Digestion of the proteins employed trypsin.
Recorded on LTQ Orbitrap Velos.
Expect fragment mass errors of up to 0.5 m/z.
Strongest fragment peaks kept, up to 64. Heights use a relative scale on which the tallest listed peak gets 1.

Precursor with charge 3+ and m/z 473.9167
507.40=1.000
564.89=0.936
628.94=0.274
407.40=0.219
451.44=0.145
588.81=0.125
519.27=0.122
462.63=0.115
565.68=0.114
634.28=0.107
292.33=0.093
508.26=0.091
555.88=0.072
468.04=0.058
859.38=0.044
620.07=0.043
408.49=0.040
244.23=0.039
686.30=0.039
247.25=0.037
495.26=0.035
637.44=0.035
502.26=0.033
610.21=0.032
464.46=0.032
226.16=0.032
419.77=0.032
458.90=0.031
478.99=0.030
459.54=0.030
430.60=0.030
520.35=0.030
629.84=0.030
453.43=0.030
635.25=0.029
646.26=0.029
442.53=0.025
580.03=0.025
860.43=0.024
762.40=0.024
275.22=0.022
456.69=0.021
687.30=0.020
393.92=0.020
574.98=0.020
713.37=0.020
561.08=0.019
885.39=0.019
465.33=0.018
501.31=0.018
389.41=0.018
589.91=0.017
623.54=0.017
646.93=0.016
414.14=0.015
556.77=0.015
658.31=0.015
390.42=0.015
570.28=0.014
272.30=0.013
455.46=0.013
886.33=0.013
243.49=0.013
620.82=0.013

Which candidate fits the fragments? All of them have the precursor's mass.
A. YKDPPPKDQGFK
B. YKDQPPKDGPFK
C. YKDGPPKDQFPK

Candidate C. The number of matched b and y ions is 9 for A, 7 for B and 19 for C.

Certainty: strong, 90%
Assigned peaks:
m/z 244.23: y_2
m/z 275.22: b_2-NH3
m/z 292.33: b_2
m/z 393.92: b_7 2+
m/z 407.40: b_3
m/z 408.49: b_3 M+1
m/z 451.44: b_8 2+
m/z 464.46: b_4
m/z 478.99: y_8 2+
m/z 507.40: y_9 2+
m/z 519.27: y_4
m/z 520.35: y_4 M+1
m/z 564.89: y_10 2+
m/z 588.81: b_10 2+
m/z 634.28: y_5
m/z 635.25: y_5 M+1
m/z 637.44: b_11 2+
m/z 762.40: y_6
m/z 859.38: y_7
m/z 860.43: y_7 M+1